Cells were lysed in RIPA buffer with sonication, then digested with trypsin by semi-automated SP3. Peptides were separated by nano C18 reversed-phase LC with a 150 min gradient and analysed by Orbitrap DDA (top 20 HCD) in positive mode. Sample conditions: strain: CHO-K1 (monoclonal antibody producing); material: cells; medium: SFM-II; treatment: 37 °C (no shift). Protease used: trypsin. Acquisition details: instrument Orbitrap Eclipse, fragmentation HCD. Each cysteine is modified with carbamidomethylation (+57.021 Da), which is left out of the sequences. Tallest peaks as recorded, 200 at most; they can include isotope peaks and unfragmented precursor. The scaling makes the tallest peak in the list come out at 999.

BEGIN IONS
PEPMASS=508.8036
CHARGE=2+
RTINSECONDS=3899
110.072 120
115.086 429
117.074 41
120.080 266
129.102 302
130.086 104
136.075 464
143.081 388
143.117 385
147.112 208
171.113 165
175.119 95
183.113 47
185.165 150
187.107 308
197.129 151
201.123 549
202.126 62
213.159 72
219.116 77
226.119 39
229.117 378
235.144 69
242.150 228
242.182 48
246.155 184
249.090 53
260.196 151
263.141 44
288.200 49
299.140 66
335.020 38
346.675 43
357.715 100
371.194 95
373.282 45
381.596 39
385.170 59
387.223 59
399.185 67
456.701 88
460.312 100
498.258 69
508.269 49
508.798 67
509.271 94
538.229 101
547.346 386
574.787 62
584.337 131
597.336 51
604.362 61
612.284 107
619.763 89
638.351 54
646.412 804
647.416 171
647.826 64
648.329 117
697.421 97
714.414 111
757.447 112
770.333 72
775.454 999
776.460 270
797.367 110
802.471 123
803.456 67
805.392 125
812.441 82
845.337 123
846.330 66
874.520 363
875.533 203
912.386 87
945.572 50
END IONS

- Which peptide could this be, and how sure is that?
  - AAVEVSSIIK	99%

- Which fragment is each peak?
  147.112 (y1); 260.196 (y2); 373.282 (y3); 460.312 (y4); 547.346 (y5); 646.412 (y6); 775.454 (y7); 874.520 (y8); 945.572 (y9); 143.081 (b2); 242.150 (b3); 371.194 (b4); 129.102 (y1-18); 130.086 (y1-17); 757.447 (y7-18); 115.086 (a2); 508.798 (precursor^2); 143.117 (int. AV-28); 171.113 (int. AV); 183.113 (int. SI-18); 187.107 (int. VS); 201.123 (int. SI); 229.117 (int. VE); 387.223 (int. VSSI); 202.126 (int. SI isotope); 647.416 (y6 isotope); 776.460 (y7 isotope)
Further peaks fit a co-eluting peptide: DKLVGAIVYYDGQHNDAR [z=4] - 175.119 (y1); 246.155 (y2); 584.337 (b6); 612.284 (y5); 697.421 (b7); 797.367 (y7); 912.386 (y8)